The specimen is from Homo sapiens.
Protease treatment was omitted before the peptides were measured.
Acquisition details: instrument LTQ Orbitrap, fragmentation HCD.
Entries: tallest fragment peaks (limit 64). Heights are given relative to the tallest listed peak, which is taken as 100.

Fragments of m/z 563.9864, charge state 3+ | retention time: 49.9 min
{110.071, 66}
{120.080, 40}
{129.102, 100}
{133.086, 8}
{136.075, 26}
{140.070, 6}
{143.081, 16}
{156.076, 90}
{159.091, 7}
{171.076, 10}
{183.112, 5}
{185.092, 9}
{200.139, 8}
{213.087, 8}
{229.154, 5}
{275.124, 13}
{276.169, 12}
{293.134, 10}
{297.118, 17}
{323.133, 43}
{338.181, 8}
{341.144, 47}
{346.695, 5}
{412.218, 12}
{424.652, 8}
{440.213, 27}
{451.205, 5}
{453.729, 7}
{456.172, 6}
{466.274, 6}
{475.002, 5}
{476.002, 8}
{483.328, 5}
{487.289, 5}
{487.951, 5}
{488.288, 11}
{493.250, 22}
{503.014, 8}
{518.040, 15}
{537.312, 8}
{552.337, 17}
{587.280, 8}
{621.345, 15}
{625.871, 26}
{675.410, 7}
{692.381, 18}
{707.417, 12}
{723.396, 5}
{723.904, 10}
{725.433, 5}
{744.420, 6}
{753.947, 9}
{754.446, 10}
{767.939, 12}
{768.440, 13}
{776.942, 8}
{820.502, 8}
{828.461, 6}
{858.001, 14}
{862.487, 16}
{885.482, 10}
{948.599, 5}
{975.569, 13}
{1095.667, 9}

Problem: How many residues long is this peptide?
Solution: It has 15 residues.

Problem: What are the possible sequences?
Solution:
- [Gln->pyro-Glu]-QTQVFKLGLAKSIHH: 0.99

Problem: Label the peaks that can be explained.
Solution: 110.07 [immonium H], 120.08 [immonium F], 156.08 [y1], 185.09 [a2], 200.14 [int AK], 213.09 [b2], 275.12 [y2-H2O], 276.17 [int FK], 293.13 [y2], 323.13 [b3-H2O], 338.18 [y6-NH3^2], 341.14 [b3], 346.70 [y6^2], 412.22 [a4], 440.21 [b4], 466.27 [int KSIH], 488.29 [y9^2], 493.25 [y4], 552.34 [y10^2], 587.28 [b5], 621.35 [y5], 625.87 [y11^2], 675.41 [y12^2], 692.38 [y6], 767.94 [b14^2], 768.44 [b14^2 13C], 828.46 [b7], 862.49 [y8], 885.48 [b8], 975.57 [y9]

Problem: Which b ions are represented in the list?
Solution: b2, b3, b4, b5, b7, b8 and b14.

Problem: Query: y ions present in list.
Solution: y1, y2, y4, y5, y6, y8, y9, y10, y11 and y12.